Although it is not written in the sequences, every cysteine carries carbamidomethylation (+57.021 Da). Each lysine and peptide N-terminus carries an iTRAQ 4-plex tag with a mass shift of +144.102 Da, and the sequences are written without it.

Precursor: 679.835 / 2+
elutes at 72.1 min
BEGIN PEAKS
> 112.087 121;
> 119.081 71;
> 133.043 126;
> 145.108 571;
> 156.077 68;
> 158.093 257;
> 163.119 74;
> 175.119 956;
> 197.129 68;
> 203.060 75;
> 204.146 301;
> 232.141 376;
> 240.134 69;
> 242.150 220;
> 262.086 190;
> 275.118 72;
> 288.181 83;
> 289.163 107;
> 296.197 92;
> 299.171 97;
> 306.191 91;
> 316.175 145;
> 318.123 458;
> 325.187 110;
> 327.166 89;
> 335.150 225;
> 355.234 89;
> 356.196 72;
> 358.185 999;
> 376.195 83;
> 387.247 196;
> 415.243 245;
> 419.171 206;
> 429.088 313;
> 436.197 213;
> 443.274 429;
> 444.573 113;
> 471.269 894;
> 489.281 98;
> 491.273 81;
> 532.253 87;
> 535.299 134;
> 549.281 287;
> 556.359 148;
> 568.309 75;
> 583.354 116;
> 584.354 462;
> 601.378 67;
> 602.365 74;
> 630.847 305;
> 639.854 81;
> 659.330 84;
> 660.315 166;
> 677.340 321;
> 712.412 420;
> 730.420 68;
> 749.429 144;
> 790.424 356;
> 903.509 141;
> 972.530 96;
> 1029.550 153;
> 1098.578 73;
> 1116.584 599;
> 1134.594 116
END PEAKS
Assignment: SGS(+79.97)LLQLTCR
Match confidence: 99%
Chemical formula: C50[13C]3H96N16[15N]O20PS; Monoisotopic mass: 1357.6547 Da; Backbone bonds with an ion: 9 of 9; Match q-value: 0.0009; Organism: Homo sapiens
Marked peaks: immonium R-NH3 = 112.087 | immonium C(cam) = 133.043 | whole tag = 145.108 | y1-NH3 = 158.093 | y1 = 175.119 | a1 = 204.146 | b1 = 232.141 | int. LQ = 242.150 | int. TC = 262.086 | b2 = 289.163 | y2-NH3 = 318.123 | y2 = 335.150 | int. LLQ = 355.234 | b3-H3PO4 = 358.185 | y3-NH3 = 419.171 | y3 = 436.197 | b4-H3PO4 = 471.269 | y4-NH3 = 532.253 | y4 = 549.281 | b5-H3PO4 = 584.354 | precursor-H3PO4 2+ = 630.847 | y5-H2O = 659.330 | y5-NH3 = 660.315 | y5 = 677.340 | b6-H3PO4 = 712.412 | y6 = 790.424 | y7 = 903.509 | y8-H3PO4 = 972.530 | y9-H3PO4 = 1029.550

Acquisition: The sample comes from Homo sapiens. Sample conditions: strain: HCT116; material: cells; extract: IMAC phosphopeptide enrichment; itraq mix: metastatic clone (116, 117) and non-metastatic parent clone (114, 115). Proteolysis was carried out with trypsin. Measured on LTQ Orbitrap Velos.